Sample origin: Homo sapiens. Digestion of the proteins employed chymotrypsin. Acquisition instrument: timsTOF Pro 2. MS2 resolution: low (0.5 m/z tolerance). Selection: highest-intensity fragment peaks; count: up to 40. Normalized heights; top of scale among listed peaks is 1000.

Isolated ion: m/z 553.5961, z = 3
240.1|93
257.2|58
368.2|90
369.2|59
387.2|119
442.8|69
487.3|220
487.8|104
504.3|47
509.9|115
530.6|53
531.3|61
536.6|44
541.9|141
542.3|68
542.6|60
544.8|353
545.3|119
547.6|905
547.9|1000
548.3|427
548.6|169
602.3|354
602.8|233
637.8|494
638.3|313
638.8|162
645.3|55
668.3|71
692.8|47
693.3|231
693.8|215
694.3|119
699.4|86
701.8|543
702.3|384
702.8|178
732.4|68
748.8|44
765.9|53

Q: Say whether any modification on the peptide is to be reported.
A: No, none to report.

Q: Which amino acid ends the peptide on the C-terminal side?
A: Leucine or isoleucine, L/I.

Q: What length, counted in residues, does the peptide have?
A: Length: 14 residues.

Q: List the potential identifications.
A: QQQADDAEERAERL
Estimated confidence: 99%

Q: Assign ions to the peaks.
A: 387.2 = y6++; 487.3 = y8++; 544.8 = y9++; 602.3 = y10++; 637.8 = y11++; 701.8 = y12++; 765.9 = y13++; 257.2 = b2; 509.9 = b13+++; 442.8 = y7-H2O++; 692.8 = y12-H2O++; 240.1 = b2-NH3; 368.2 = b3-NH3; 668.3 = b6-H2O; 547.9 = p-H2O+++

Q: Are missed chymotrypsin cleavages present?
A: Zero missed sites.

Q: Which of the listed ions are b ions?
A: b2 and b13.